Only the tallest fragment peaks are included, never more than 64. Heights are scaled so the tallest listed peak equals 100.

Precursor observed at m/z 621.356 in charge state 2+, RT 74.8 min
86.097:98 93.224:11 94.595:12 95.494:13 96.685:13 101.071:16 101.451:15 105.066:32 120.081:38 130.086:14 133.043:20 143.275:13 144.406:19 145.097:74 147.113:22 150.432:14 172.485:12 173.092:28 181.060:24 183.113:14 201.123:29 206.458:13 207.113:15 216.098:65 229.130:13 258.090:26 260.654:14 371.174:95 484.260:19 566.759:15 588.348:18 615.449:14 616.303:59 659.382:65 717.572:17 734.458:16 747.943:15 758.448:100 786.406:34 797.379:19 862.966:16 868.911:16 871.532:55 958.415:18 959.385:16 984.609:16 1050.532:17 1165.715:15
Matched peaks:
immonium L/I	86.097
a1	133.043
y2-NH3	229.130
b2	258.090
b3	371.174
b4	484.260
y6	588.348
y7	659.382
y8	758.448
y9	871.532
y10	984.609
Candidate sequences: {"C(cam)PILVATAVAAR": "high"}
PTMs: carbamidomethylation on C1
Share of listed intensity explained: 39%
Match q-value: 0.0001
Precursor neutral mass: 1240.697 Da

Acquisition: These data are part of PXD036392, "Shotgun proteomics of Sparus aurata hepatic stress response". The sample derives from Sparus aurata. Cleaved with trypsin. MS instrument: Q Exactive.